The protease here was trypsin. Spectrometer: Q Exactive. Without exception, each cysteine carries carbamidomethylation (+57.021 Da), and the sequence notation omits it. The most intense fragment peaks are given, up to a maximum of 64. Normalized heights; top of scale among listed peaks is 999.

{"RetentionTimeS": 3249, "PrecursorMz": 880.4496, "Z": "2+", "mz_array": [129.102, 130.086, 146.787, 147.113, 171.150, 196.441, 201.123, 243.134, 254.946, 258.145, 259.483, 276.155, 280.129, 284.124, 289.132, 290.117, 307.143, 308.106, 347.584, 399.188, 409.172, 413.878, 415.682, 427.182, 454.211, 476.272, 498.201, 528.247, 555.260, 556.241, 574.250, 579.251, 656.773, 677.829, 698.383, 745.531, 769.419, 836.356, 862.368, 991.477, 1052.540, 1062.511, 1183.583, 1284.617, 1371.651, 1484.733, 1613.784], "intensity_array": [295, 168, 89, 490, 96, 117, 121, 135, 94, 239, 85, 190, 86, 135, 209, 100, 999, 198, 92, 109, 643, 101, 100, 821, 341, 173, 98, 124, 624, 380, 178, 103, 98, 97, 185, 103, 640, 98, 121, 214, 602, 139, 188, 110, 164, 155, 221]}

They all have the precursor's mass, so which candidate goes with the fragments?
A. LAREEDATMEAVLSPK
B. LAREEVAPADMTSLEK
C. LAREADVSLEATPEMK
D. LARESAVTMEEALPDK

B
Matches among the b and y ions: 2 for A, 13 for B, 2 for C and 2 for D.

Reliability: 0.99
Ions assigned:
129.10  y1-H2O
130.09  y1-NH3
147.11  y1
258.15  y2-H2O
276.16  y2
284.12  int PAD
476.27  y4
698.38  b6
769.42  b7
991.48  y9
1052.54  b10
1062.51  y10
1183.58  b11
1284.62  b12
1371.65  b13
1484.73  b14
1613.78  b15